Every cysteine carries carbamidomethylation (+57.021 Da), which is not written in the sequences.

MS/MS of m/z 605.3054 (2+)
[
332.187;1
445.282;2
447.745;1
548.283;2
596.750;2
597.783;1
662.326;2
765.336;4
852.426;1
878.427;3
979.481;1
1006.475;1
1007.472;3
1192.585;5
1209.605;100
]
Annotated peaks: 332.187 (y_3), 445.282 (y_4), 662.326 (y_6), 548.283 (b_4), 765.336 (b_6), 878.427 (b_7), 1006.475 (b_8), 1209.605 (precursor)
Candidate peptides:
* RYIDGCLQGK (prob. 0.90)
Mods: only the fixed ones; Calculated monoisotopic mass: 1208.5972 Da; Intensity explained: 89%; Backbone bonds with an ion: 4 of 9; Observed mass: 1208.596 Da; Order not shown by the fragments: R1-D4, G5-C6, G9-K10

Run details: This one is from Caulobacter vibrioides NA1000. Recorded for this sample: strain: NA1000; medium: PYE. The digesting enzyme was trypsin. Instrument of acquisition: timsTOF Pro.